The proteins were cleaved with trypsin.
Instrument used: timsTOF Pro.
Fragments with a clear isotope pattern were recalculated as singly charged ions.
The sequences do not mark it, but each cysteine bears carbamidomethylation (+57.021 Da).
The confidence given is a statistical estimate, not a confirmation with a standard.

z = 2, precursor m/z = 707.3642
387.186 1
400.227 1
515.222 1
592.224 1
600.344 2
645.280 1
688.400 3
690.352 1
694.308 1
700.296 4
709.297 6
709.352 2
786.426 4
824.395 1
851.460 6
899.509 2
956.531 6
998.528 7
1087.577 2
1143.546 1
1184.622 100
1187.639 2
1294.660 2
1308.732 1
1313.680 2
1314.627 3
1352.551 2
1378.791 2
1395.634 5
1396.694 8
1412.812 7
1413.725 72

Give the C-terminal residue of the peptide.
Arginine, i.e. R.

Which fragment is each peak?
ion	m/z
y9	1184.622
precursor	1413.725
y7	956.531
y5	786.426
y8	1087.577
y6	899.509
y4	600.344
y3	400.227
b5	515.222

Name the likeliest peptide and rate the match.
1) TQPMGLWK[Lactyl]QPR, 0.90

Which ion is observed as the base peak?
That peak, m/z 1184.622, is y9: the last 9 residues (PMGLWKQPR), charge 1+.

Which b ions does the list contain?
b5.

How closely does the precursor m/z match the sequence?
Compared with the calculated m/z (707.3690), the error amounts to -6.8 ppm.

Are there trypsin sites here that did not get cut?
No missed sites.